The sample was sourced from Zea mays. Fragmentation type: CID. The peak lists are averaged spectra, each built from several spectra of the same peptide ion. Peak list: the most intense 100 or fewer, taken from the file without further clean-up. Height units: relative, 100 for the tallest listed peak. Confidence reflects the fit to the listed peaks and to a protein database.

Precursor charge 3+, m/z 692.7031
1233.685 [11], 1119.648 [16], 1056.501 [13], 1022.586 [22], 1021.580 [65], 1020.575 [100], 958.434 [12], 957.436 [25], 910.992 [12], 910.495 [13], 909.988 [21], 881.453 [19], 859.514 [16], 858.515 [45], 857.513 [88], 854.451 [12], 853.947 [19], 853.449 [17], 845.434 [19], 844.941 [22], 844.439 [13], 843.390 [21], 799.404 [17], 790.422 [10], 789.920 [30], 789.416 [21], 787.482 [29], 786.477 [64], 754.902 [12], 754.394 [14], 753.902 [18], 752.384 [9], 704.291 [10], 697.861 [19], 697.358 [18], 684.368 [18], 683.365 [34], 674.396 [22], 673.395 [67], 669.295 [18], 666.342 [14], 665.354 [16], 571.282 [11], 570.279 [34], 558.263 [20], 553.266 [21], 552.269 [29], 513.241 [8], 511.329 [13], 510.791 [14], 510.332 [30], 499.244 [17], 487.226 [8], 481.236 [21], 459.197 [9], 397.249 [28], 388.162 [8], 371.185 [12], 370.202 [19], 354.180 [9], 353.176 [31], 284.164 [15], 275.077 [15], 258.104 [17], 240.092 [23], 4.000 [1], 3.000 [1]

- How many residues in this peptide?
  The peptide has 17 residues.

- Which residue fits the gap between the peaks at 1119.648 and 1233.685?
  Delta = 114.037; match: asparagine (N) (residue mass 114.043).

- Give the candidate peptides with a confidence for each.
  EQLQALC[Carbamidomethyl]NVYALYILHK - 99%

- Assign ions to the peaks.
  b2-18 240.092
b2 258.104
internal-C[Carbamidomethyl]N 275.077
y2 284.164
b3-18 353.176
b3-18 isotope 354.180
internal-QLQ 370.202
b3 371.185
internal-LC[Carbamidomethyl]N 388.162
y3 397.249
internal-ALC[Carbamidomethyl]N 459.197
b4-18 481.236
internal-LC[Carbamidomethyl]NV 487.226
b4 499.244
y4 510.332
y8^2 510.791
y4 isotope 511.329
b5-18 552.269
b5-18 isotope 553.266
b5 570.279
b5 isotope 571.282
b6-18 665.354
b6-17 666.342
y5 673.395
y5 isotope 674.396
b6 683.365
b6 isotope 684.368
y11^2 697.358
y11^2 isotope 697.861
y12^2 753.902
y12^2 isotope 754.394
y12^2 2nd isotope 754.902
y6 786.477
y6 isotope 787.482
y13^2 789.416
y13^2 isotope 789.920
y13^2 2nd isotope 790.422
b7 843.390
y14-17^2 844.941
y14-17^2 isotope 845.434
y14^2 853.449
y14^2 isotope 853.947
y14^2 2nd isotope 854.451
y7 857.513
y7 isotope 858.515
y7 2nd isotope 859.514
y15^2 909.988
y15^2 isotope 910.495
y15^2 2nd isotope 910.992
b8 957.436
b8 isotope 958.434
y8 1020.575
y8 isotope 1021.580
y8 2nd isotope 1022.586
b9 1056.501
y9 1119.648
y10 1233.685

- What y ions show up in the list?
  y2, y3, y4, y5, y6, y7, y8, y9, y10, y11, y12, y13, y14 and y15.